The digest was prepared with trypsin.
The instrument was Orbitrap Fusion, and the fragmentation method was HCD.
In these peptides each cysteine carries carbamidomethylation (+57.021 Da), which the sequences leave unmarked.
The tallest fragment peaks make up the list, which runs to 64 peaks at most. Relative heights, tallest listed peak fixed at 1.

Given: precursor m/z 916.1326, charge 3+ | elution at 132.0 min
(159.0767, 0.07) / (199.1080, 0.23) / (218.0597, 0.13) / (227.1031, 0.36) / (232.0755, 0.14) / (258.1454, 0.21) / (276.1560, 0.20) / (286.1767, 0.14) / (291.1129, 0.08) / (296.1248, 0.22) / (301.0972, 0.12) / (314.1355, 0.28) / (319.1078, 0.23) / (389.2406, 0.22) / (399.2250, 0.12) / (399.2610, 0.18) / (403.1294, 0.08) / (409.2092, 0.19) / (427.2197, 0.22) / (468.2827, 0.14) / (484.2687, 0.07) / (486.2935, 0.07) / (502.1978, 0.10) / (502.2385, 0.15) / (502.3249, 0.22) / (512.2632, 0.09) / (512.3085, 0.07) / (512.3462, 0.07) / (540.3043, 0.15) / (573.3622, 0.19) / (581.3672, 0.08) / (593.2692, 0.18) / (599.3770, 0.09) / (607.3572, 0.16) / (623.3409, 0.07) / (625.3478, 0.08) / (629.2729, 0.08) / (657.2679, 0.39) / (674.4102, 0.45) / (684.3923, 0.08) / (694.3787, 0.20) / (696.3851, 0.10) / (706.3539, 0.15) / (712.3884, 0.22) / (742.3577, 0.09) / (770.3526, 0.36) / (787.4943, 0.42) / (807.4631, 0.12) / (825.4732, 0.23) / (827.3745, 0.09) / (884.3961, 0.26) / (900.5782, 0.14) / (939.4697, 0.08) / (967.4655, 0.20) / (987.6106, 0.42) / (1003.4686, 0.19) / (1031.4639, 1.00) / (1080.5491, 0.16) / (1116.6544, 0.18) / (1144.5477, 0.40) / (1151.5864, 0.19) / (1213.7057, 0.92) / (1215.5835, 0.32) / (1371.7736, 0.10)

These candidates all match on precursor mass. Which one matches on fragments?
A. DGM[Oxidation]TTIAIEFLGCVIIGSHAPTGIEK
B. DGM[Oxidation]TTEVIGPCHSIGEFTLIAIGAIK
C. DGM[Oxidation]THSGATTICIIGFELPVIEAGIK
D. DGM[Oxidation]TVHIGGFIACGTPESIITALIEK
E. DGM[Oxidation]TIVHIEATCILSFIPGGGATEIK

DGM[Oxidation]TVHIGGFIACGTPESIITALIEK, choice D. A count of matched b and y ions gives 2 for A, 1 for B, 1 for C, 19 for D and 2 for E.

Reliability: 99%
Interpreted peaks: 1031.4639: b10 | 1213.7057: y11 | 674.4102: y6 | 987.6106: y9 | 787.4943: y7 | 1144.5477: b11 | 657.2679: b6 | 770.3526: b7 | 227.1031: int PE | 1215.5835: b12 | 314.1355: int PES | 884.3961: b9 | 199.1080: int TP | 319.1078: int CGT | 427.2197: int PESI | 296.1248: int PES-H2O | 389.2406: y3 | 502.3249: y4 | 258.1454: y2-H2O | 276.1560: y2 | 967.4655: b10-CH4SO | 573.3622: y5 | 1151.5864: b12-CH4SO | 1003.4686: a10 | 593.2692: b6-CH4SO | 399.2610: int IITA | 1116.6544: y10 | 1080.5491: b11-CH4SO | 607.3572: y11++ | 706.3539: b7-CH4SO | 540.3043: int PESII | 286.1767: int ITA | 232.0755: int AC | 900.5782: y8 | 218.0597: int CG | 301.0972: int CGT-H2O | 502.1978: b5-H2O | 1371.7736: y13 | 827.3745: b8 | 742.3577: a7 | 629.2729: a6 | 403.1294: b4-H2O | 159.0767: int GT